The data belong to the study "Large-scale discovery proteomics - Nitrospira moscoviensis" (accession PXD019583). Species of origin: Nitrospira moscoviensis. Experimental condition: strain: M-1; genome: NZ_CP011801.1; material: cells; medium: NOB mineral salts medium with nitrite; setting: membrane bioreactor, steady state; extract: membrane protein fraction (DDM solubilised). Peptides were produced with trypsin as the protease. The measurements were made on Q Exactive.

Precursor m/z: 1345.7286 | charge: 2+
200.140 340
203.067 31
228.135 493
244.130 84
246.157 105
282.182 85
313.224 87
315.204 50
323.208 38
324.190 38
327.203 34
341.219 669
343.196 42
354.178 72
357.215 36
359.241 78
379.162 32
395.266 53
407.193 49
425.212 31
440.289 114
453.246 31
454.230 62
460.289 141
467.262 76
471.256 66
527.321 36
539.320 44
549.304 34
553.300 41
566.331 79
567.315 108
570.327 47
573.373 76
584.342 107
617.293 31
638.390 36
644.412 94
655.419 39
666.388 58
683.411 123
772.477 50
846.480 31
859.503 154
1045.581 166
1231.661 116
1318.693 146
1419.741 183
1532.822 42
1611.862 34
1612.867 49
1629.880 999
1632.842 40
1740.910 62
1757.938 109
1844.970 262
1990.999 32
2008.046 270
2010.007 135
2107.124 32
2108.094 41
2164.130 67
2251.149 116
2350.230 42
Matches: {"NLIVSGVYSQPITSWWSQALTLAR": "99%"}
Modifications: none
Monoisotopic mass: 2689.4228 Da
Mass error: +7.4 ppm
Matched intensity: 85%
What each peak is: 246.16 is y2, 359.24 is y3, 460.29 is y4, 573.37 is y5, 644.41 is y6, 772.48 is y7, 859.50 is y8, 1045.58 is y9, 1231.66 is y10, 1318.69 is y11, 1419.74 is y12, 1532.82 is y13, 1629.88 is y14, 1757.94 is y15, 1844.97 is y16, 2008.05 is y17, 2164.13 is y19, 2251.15 is y20, 2350.23 is y21, 228.14 is b2, 341.22 is b3, 440.29 is b4, 527.32 is b5, 584.34 is b6, 683.41 is b7, 846.48 is b8, 1611.86 is y14-H2O, 1612.87 is y14-NH3, 1740.91 is y15-NH3, 1991.00 is y17-NH3, 323.21 is b3-H2O, 324.19 is b3-NH3, 566.33 is b6-H2O, 567.32 is b6-NH3, 666.39 is b7-NH3, 200.14 is a2, 313.22 is a3, 655.42 is a7, 244.13 is internal VSG, 343.20 is internal VSGV, 357.22 is internal IVSG, 379.16 is internal YSQ, 407.19 is internal SGVY